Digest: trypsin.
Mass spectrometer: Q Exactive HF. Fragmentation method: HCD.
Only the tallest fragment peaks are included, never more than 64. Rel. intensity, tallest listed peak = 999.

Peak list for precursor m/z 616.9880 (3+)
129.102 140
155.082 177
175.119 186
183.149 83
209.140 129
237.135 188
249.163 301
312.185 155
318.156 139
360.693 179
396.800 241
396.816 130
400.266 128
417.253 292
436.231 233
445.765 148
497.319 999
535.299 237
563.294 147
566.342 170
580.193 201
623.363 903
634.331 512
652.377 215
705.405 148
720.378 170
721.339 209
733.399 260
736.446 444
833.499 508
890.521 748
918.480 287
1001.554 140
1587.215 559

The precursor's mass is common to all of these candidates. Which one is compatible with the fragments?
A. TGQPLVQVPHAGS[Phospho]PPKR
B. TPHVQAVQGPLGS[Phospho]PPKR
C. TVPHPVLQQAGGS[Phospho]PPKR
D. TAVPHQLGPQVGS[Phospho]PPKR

TPHVQAVQGPLGS[Phospho]PPKR, choice B.

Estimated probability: 99%
Peaks accounted for:
155.082  internal-GP
175.119  y1
209.140  internal-HV-28
237.135  internal-HV
249.163  y4^2+
312.185  y6-98^2+
318.156  b3-18
400.266  y3
417.253  y8-98^2+
436.231  internal-HVQA
445.765  y9-98^2+
497.319  y4
535.299  a5
563.294  b5
566.342  y5-98
623.363  y6-98
634.331  b6
705.405  a7
721.339  y6
733.399  b7
736.446  y7-98
833.499  y8-98
890.521  y9-98
918.480  b9